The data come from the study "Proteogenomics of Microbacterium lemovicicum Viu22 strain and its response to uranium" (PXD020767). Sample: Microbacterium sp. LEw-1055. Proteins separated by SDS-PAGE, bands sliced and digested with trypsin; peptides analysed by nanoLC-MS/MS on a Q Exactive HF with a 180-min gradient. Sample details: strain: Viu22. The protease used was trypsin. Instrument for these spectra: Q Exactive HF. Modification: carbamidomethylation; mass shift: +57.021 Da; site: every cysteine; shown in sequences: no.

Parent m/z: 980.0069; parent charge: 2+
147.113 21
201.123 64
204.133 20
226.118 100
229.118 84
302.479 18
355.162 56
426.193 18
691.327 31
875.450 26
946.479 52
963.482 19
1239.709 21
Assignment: VEVPQEAFIAALSGDVEGK, 90%
Precursor mass error: -0.2 ppm; Intensity explained: 86%; Backbone bonds with an ion: 6 of 18; From protein: Elongation factor 4 (lepA, A0AAJ5VDQ4); Position in protein: 596-614; Stretches of unproven order: V1-E2, V3-I9, A11-L12, S13-E17
Annotation: 226.118 -> internal PQ; 229.118 -> b2; 201.123 -> a2; 355.162 -> internal PQE; 946.479 -> y10; 691.327 -> y7; 875.450 -> y9; 147.113 -> y1; 204.133 -> y2